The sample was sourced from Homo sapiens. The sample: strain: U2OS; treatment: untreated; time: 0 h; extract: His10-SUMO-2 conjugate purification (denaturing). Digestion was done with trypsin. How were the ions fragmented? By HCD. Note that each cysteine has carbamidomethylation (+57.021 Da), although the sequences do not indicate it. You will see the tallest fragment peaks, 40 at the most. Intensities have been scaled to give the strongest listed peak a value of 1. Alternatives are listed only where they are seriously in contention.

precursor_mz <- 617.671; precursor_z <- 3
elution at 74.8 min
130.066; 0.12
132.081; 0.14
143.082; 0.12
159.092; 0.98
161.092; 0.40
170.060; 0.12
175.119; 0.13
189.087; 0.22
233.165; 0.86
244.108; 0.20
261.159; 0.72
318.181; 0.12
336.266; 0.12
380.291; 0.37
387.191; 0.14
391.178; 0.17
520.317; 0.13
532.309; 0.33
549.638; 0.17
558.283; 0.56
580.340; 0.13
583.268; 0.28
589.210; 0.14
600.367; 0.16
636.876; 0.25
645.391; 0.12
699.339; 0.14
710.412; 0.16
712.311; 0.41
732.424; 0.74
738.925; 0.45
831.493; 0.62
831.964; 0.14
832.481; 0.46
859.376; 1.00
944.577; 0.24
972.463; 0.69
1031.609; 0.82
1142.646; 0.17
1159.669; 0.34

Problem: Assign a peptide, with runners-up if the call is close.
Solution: TSWGFLQSLVSIKQEK
Certainty: almost certain
Other candidates: -

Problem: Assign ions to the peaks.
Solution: y4 at 532.31 | y5 at 645.39 | y6 at 732.42 | y7 at 831.49 | y8 at 944.58 | y9 at 1031.61 | y10 at 1159.67 | y10(2+) at 580.34 | y11(2+) at 636.88 | y12(2+) at 710.41 | y13(2+) at 738.93 | y14(2+) at 831.96 | b2 at 189.09 | y2-NH3(2+) at 130.07 | y3-NH3 at 387.19 | y10-NH3 at 1142.65 | a2 at 161.09 | int. FL-CO at 233.17 | int. WG at 244.11 | int. FL at 261.16 | int. GFL at 318.18 | int. WGF at 391.18 | imm(W) at 159.09

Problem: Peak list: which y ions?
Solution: y4, y5, y6, y7, y8, y9, y10, y11, y12, y13 and y14.

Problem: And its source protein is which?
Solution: Zinc finger protein 281 (ZNF281, Q9Y2X9), residues 116 to 131.

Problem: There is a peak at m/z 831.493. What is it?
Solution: The signal at m/z 831.493 is annotated y7: the last 7 residues (VSIKQEK), charge 1+.